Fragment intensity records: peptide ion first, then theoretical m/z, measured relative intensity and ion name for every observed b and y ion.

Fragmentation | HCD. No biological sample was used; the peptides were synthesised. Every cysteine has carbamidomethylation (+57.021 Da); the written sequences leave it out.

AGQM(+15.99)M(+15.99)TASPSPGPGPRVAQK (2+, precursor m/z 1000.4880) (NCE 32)
(147.113 0.03) [y1]
(257.124 0.19) [b3]
(346.208 0.08) [y3]
(404.160 0.06) [b4]
(551.195 0.05) [b5]
(698.431 0.06) [y6]
(723.280 0.13) [b7]
(810.312 0.05) [b8]
(852.505 0.06) [y8]
(872.429 0.16) [y17(2+)]
(1006.579 0.69) [y10]
(1093.611 0.07) [y11]
(1190.664 1.00) [y12]
(1277.696 0.54) [y13]
(1348.733 0.28) [y14]
(1449.781 0.17) [y15]

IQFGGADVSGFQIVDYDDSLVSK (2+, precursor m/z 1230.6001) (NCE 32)
(147.113 0.17) [y1]
(234.145 0.56) [y2]
(242.150 1.00) [b2]
(333.213 0.32) [y3]
(389.218 0.12) [b3]
(446.240 0.12) [b4]
(446.297 0.15) [y4]
(533.329 0.39) [y5]
(648.356 0.25) [y6]
(689.325 0.15) [b7]
(763.383 0.29) [y7]
(788.394 0.11) [b8]
(926.447 0.51) [y8]
(1041.474 0.70) [y9]
(1140.542 0.69) [y10]
(1253.626 0.41) [y11]
(1381.685 0.22) [y12]
(1528.753 0.15) [y13]
(1585.774 0.24) [y14]
(1672.807 0.51) [y15]
(1886.902 0.17) [y17]

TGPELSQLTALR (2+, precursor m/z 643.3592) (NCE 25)
(159.076 0.02) [b2]
(175.119 0.05) [y1]
(256.129 0.02) [b3]
(288.203 0.03) [y2]
(359.240 0.08) [y3]
(385.172 0.11) [b4]
(451.277 0.01) [y8(2+)]
(460.288 0.12) [y4]
(498.256 0.14) [b5]
(515.798 0.01) [y9(2+)]
(564.325 1.00) [y10(2+)]
(573.372 0.11) [y5]
(585.288 0.02) [b6]
(592.835 0.12) [y11(2+)]
(701.430 0.11) [y6]
(713.346 0.02) [b7]
(788.462 0.51) [y7]
(826.430 0.03) [b8]
(901.547 0.17) [y8]
(927.478 0.02) [b9]
(998.515 0.01) [b10]
(1030.589 0.05) [y9]
(1111.599 0.01) [b11]
(1127.642 0.02) [y10]
(1184.663 0.01) [y11]

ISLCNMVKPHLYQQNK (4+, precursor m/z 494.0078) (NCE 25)
(131.081 0.01) [y2(2+)]
(147.113 0.04) [y1]
(201.123 0.12) [b2]
(261.156 0.02) [y2]
(514.270 0.04) [y8(2+)]
(517.273 0.02) [y4]
(553.941 0.18) [y13(3+)]
(578.317 0.04) [y9(2+)]
(590.802 0.03) [b10(2+)]
(591.636 0.31) [y14(3+)]
(620.647 1.00) [y15(3+)]
(627.851 0.10) [y10(2+)]
(680.336 0.05) [y5]
(693.372 0.04) [y11(2+)]
(750.393 0.12) [y12(2+)]
(830.408 0.18) [y13(2+)]
(1027.532 0.01) [y8]

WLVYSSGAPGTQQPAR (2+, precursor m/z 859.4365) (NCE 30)
(175.119 0.06) [y1]
(300.171 0.68) [b2]
(343.209 0.11) [y3]
(399.239 0.25) [b3]
(427.728 0.05) [y8(2+)]
(471.267 0.04) [y4]
(700.374 0.04) [y6]
(854.448 1.00) [y8]
(925.485 0.10) [y9]
(982.506 0.31) [y10]
(1069.538 0.38) [y11]
(1156.571 0.51) [y12]
(1319.634 0.49) [y13]
(1418.702 0.25) [y14]

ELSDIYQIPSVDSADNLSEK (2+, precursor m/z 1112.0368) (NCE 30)
(147.113 0.02) [y1]
(243.134 0.24) [b2]
(276.155 0.01) [y2]
(330.166 0.01) [b3]
(363.187 0.08) [y3]
(445.193 0.08) [b4]
(476.271 0.02) [y4]
(558.277 0.30) [b5]
(590.314 0.11) [y5]
(631.299 0.01) [y12(2+)]
(705.341 0.06) [y6]
(721.340 0.08) [b6]
(776.378 0.04) [y7]
(849.399 0.05) [b7]
(863.411 0.12) [y8]
(962.483 0.05) [b8]
(978.437 0.11) [y9]
(1077.506 0.04) [y10]
(1164.538 0.05) [y11]
(1261.591 1.00) [y12]
(1665.797 0.02) [y15]

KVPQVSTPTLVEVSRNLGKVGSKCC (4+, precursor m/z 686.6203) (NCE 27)
(179.048 0.33) [y1]
(228.171 0.16) [b2]
(355.652 0.06) [y6(2+)]
(531.933 0.07) [y14(3+)]
(611.228 0.12) [y5]
(668.684 0.09) [y18(3+)]
(710.296 0.09) [y6]
(711.751 0.10) [b20(3+)]
(731.377 0.08) [y20(3+)]
(732.874 0.07) [y13(2+)]
(764.400 0.06) [y21(3+)]
(797.395 0.22) [y14(2+)]
(839.437 1.00) [y23(3+)]
(846.930 0.14) [y15(2+)]
(872.460 0.09) [y24(3+)]
(938.531 0.08) [b9]
(1002.522 0.12) [y18(2+)]
(1051.615 0.06) [b10]
(1096.562 0.12) [y20(2+)]
(1146.096 0.13) [y21(2+)]

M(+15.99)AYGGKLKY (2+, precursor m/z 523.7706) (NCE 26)
(182.081 0.30) [y1]
(219.080 0.95) [b2]
(304.692 0.01) [y5(2+)]
(310.176 0.28) [y2]
(333.203 0.01) [y6(2+)]
(369.186 0.01) [b7(2+)]
(382.143 0.57) [b3]
(414.734 0.19) [y7(2+)]
(423.260 0.10) [y3]
(433.234 1.00) [b8(2+)]
(439.165 0.04) [b4]
(450.253 0.03) [y8(2+)]
(496.186 0.03) [b5]
(551.355 0.03) [y4]
(608.377 0.09) [y5]
(624.281 0.06) [b6]
(665.398 0.62) [y6]
(737.365 0.19) [b7]
(828.461 0.68) [y7]
(865.460 0.10) [b8]
(899.499 0.14) [y8]

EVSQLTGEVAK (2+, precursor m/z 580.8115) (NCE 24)
(147.113 0.11) [y1]
(218.150 0.12) [y2]
(229.118 0.26) [b2]
(316.150 0.03) [b3]
(317.218 0.08) [y3]
(423.240 0.05) [y8(2+)]
(444.209 0.05) [b4]
(466.756 0.23) [y9(2+)]
(503.282 0.37) [y5]
(557.293 0.06) [b5]
(604.330 0.79) [y6]
(717.414 0.72) [y7]
(845.473 0.17) [y8]
(932.505 1.00) [y9]
(1031.573 0.05) [y10]

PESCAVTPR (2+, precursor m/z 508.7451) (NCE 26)
(175.119 0.04) [y1]
(227.103 0.43) [b2]
(272.166 0.09) [y5(2+)]
(272.172 0.09) [y2]
(314.135 0.12) [b3]
(373.219 0.18) [y3]
(472.288 0.12) [y4]
(474.165 0.04) [b4]
(543.325 0.15) [y5]
(545.202 0.04) [b5]
(644.271 0.06) [b6]
(703.356 0.18) [y6]
(745.319 0.02) [b7]
(790.388 1.00) [y7]
(919.430 0.34) [y8]

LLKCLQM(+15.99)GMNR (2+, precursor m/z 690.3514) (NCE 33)
(175.119 0.39) [y1]
(227.175 0.10) [b2]
(289.162 0.09) [y2]
(477.224 0.25) [y4]
(513.220 0.06) [y8(2+)]
(515.301 0.24) [b4]
(577.267 1.00) [y9(2+)]
(624.259 0.24) [y5]
(628.385 0.06) [b5]
(633.809 0.21) [y10(2+)]
(752.318 0.26) [y6]
(756.444 0.06) [b6]
(865.402 0.31) [y7]
(1025.432 0.77) [y8]
(1153.527 0.30) [y9]

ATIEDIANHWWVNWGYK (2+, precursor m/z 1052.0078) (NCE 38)
(147.113 0.78) [y1]
(173.092 0.36) [b2]
(286.176 0.06) [b3]
(310.176 0.61) [y2]
(367.198 1.00) [y3]
(415.219 0.11) [b4]
(530.246 0.54) [b5]
(553.277 0.67) [y4]
(643.330 0.07) [b6]
(667.320 0.77) [y5]
(714.367 0.09) [b7]
(766.388 0.41) [y6]
(952.468 0.62) [y7]
(965.469 0.35) [b9]
(1138.547 0.30) [y8]
(1151.548 0.24) [b10]
(1275.606 0.09) [y9]

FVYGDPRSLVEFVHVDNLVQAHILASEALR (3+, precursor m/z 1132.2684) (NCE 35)
(175.119 0.65) [y1]
(247.144 0.17) [b2]
(359.240 0.28) [y3]
(575.315 0.23) [y5]
(632.322 0.27) [b11(2+)]
(646.352 0.45) [y6]
(759.436 0.55) [y7]
(823.920 0.51) [b14(2+)]
(872.520 0.40) [y8]
(930.968 0.37) [b16(2+)]
(943.516 0.35) [y17(2+)]
(987.989 0.29) [b17(2+)]
(1009.579 0.61) [y9]
(1044.531 0.50) [b18(2+)]
(1080.616 0.68) [y10]
(1193.613 0.20) [b21(2+)]
(1208.675 1.00) [y11]
(1263.637 0.32) [b11]
(1307.743 0.67) [y12]
(1410.705 0.38) [b12]
(1509.774 0.51) [b13]
(1534.870 0.23) [y14]
(1649.897 0.32) [y15]